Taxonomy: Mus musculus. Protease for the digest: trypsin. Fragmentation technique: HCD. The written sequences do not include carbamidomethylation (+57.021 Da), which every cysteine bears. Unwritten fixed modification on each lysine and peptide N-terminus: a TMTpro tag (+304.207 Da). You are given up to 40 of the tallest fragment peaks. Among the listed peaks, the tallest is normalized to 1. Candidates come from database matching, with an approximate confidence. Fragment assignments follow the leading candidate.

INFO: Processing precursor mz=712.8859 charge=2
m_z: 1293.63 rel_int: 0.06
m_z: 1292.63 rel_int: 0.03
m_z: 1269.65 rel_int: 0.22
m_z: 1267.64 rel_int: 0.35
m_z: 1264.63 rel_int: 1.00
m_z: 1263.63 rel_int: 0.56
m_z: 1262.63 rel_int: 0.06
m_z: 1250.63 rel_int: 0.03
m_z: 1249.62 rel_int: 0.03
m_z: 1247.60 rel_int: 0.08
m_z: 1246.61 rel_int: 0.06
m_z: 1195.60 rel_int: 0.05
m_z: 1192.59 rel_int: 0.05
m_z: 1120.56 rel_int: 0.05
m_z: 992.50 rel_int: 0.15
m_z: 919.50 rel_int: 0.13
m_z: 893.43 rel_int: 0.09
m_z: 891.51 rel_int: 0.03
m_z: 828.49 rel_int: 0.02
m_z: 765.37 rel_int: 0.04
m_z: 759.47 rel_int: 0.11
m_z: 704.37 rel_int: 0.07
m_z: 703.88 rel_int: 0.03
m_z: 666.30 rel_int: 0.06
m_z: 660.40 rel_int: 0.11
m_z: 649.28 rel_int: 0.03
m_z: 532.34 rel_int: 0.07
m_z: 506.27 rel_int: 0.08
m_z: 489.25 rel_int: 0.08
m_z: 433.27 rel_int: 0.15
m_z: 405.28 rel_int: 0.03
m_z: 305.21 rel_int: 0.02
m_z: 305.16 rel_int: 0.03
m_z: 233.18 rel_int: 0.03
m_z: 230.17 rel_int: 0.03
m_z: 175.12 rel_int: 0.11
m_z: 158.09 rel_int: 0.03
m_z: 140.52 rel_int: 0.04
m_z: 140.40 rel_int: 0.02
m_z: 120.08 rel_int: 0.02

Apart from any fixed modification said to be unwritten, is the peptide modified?
The answer is no.

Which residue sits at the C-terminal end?
Arginine, R.

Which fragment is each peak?
175.12 (y1), 506.27 (y4), 666.30 (y5), 765.37 (y6), 893.43 (y7), 992.50 (y8), 433.27 (b1), 532.34 (b2), 660.40 (b3), 759.47 (b4), 919.50 (b5), 158.09 (y1-NH3), 305.16 (y2-NH3), 489.25 (y4-NH3), 649.28 (y5-NH3), 405.28 (a1), 891.51 (a5), 703.88 (prec-H2O++), 704.37 (prec-NH3++), 120.08 (immonium F), 305.21 (tag ion)

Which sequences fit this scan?
QVQVCPSFR, 0.99

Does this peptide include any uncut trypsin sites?
None.

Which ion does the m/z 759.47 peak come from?
Peak m/z 759.47 -> b4: the first 4 residues (QVQV), charge 1+.

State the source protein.
BAI1-associated protein 3 (Baiap3, Q80TT2), residues 14 to 22.

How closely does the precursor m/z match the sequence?
The calculated m/z equals 712.8856; accordingly, the error equals +0.4 ppm.